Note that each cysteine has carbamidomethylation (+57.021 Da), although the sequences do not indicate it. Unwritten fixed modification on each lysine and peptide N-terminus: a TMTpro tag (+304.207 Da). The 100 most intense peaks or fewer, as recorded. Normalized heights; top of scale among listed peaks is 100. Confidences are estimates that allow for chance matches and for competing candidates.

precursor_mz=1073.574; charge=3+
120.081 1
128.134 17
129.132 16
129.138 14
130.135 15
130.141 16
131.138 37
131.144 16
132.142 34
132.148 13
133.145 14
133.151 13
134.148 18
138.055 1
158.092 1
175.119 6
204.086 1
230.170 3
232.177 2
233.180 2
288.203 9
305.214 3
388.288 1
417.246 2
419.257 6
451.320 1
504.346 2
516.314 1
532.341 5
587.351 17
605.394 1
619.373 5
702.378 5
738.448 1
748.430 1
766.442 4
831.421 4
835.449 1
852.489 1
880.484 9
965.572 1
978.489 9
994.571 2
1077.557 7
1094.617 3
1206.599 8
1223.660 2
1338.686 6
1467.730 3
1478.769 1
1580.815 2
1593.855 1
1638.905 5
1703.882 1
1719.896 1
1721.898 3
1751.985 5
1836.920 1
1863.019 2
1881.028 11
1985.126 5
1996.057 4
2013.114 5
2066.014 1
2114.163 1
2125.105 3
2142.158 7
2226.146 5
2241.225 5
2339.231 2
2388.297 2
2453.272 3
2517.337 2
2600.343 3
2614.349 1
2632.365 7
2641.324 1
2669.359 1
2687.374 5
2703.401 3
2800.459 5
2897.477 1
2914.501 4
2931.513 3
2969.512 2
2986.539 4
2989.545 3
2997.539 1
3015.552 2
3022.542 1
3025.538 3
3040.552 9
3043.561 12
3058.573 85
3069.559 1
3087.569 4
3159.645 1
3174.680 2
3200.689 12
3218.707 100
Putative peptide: NLSFNITEDELKEVFEDAVEIR - 99%
PTMs: only the fixed ones; Elemental formula: C131[13C]14H230N30[15N]4O47; Intensity explained: 76%; Cleavages seen: 21 of 21; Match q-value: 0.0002; Residues the ladder does not order: none
Interpreted peaks:
immonium F 120.081
reporter ion 128.134
reporter ion 129.132
reporter ion 129.138
reporter ion 130.135
reporter ion 130.141
reporter ion 131.138
reporter ion 131.144
reporter ion 132.142
reporter ion 132.148
reporter ion 133.145
reporter ion 133.151
reporter ion 134.148
y1-NH3 158.092
y1 175.119
y2 288.203
tag ion 305.214
y3 417.246
b1 419.257
a2 504.346
y4 516.314
b2 532.341
y5 587.351
b3 619.373
y6 702.378
a4 738.448
b4-H2O 748.430
b4 766.442
y7 831.421
a5 852.489
b5 880.484
y8 978.489
y9 1077.557
b7 1094.617
y10 1206.599
b8 1223.660
b9 1338.686
b10 1467.730
b11 1580.815
y11 1638.905
y12 1751.985
y13-H2O 1863.019
y13 1881.028
a12 1985.126
y14 1996.057
b12 2013.114
a13 2114.163
y15 2125.105
b13 2142.158
y16 2226.146
b14 2241.225
y17 2339.231
b15 2388.297
y18 2453.272
b16 2517.337
y19 2600.343
b17-H2O 2614.349
b17 2632.365
y20-H2O 2669.359
y20 2687.374
b18 2703.401
y21 2800.459
b20-NH3 2914.501
b20 2931.513
parent 3218.707

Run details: Material from Rattus norvegicus was analysed. Experimental condition: material: hippocampus; time: aged (70 weeks old at start); tmt mix: ethanol gavage and water gavage rats; fraction: 22. Proteolytic enzyme: trypsin. MS/MS acquired on Q Exactive HF.